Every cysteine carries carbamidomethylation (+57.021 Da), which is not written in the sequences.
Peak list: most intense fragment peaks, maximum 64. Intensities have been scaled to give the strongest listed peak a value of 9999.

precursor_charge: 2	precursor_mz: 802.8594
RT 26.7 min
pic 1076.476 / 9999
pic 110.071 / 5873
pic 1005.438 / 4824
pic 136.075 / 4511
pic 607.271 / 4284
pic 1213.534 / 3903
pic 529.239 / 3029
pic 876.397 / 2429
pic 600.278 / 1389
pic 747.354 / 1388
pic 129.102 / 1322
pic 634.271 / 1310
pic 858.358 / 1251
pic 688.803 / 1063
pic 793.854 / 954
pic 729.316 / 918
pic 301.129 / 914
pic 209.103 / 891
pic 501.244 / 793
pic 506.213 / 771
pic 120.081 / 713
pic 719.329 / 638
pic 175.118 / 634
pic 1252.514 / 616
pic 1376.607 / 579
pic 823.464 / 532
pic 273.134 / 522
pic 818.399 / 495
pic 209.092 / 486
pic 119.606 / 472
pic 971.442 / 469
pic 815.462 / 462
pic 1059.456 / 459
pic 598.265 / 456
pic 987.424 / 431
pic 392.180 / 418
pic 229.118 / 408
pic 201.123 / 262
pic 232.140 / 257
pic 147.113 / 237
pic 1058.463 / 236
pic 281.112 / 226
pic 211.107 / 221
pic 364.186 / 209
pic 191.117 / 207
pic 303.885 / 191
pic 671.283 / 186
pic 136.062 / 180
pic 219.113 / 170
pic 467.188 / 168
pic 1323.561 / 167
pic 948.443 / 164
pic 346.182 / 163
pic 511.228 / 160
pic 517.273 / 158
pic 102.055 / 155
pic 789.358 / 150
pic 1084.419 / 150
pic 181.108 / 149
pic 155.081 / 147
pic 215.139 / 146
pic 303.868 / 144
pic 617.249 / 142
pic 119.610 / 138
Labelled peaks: y1 = 175.12 | y2 = 232.14 | y3 = 346.18 | y4 = 506.21 | y5 = 634.27 | y6 = 747.35 | y7 = 876.40 | y8 = 1005.44 | y9 = 1076.48 | y10 = 1213.53 | y10++ = 607.27 | y11 = 1376.61 | y11++ = 688.80 | b2 = 229.12 | b3 = 392.18 | b4 = 529.24 | b5 = 600.28 | b6 = 729.32 | b7 = 858.36 | b8 = 971.44 | y5-NH3 = 617.25 | y8-H2O = 987.42 | y9-H2O = 1058.46 | y9-NH3 = 1059.46 | y10-H2O++ = 598.27 | b2-H2O = 211.11 | b4-H2O = 511.23 | a1 = 102.06 | a2 = 201.12 | a3 = 364.19 | a4 = 501.24 | precursor-H2O++ = 793.85 | HA-CO internal = 181.11 | HA internal = 209.10 | YH-CO internal = 273.13 | YH internal = 301.13 | HAEE internal = 467.19 | imm. H = 110.07 | imm. Y = 136.08
Top candidate: [Formyl]-TVYHAEEIQCNGR, 70%; else T[Formyl]VYHAEEIQCNGR, 15%
The site of the modification is ambiguous.
Organism: Homo sapiens

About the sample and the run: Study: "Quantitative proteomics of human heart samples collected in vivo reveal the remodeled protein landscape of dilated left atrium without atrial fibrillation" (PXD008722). Sampled organism(s): Homo sapiens. Digest: trypsin. For these measurements the instrument was Q Exactive and fragmentation was done by HCD.